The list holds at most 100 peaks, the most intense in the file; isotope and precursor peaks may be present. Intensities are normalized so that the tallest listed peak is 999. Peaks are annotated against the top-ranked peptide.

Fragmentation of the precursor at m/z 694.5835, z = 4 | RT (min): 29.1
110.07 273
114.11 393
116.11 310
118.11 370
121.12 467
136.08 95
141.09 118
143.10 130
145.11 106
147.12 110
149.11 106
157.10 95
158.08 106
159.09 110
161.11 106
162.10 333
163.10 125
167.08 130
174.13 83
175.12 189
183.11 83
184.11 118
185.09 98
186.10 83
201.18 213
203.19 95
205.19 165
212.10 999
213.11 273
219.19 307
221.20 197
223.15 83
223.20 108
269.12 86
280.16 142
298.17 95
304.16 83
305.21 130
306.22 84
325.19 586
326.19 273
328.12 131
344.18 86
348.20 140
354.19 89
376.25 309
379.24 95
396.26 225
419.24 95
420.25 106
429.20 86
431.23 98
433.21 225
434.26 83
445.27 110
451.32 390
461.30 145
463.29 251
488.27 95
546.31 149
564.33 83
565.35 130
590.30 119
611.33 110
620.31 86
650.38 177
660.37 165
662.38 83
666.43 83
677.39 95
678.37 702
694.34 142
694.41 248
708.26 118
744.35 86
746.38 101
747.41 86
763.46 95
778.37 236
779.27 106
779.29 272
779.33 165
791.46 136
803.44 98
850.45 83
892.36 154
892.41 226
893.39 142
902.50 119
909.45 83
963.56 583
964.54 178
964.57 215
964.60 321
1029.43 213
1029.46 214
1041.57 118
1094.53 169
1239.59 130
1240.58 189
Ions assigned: 175.12 is y1 +R; 304.16 is y2 +E; 433.21 is y3 +E; 708.26 is y5 +C[+57.0215]D; 779.29 is y6 +A; 1029.43 is y8 +HL; 1239.59 is y10 +PL; 376.25 is b1 +[+304.2054]-A; 463.29 is b2 +S; 564.33 is b3 +T; 678.37 is b4 +N; 791.46 is b5 +I; 445.27 is b2-H2O; 546.31 is b3-H2O; 660.37 is b4-H2O; 902.50 is b6-NH3; 650.38 is a4; 763.46 is a5; 348.20 is int(PLH); 110.07 is immonium H; 305.21 is whole tag; 114.11 is reporter; 116.11 is reporter; 118.11 is reporter
Sequence: [+304.2054]-ASTNIQDTEGNTPLHLAC[+57.0215]DEER (confident, 99%)
Theoretical neutral mass: 2774.3084 Da; Cleavages seen: 12 of 21; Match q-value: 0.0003; Protein: Proteasome 26S subunit, non-ATPase 10 (PSMD10, A0ABI7XHB5); Measured neutral mass: 2774.305 Da; Order not shown by the fragments: Q6-T12, P13-L14, H15-L16, C18-D19

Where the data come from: Derived from Felis catus. Sample conditions: time: 7 days post-infection. Protein cleavage by trypsin. Tandem mass spectra were obtained on TripleTOF 5600.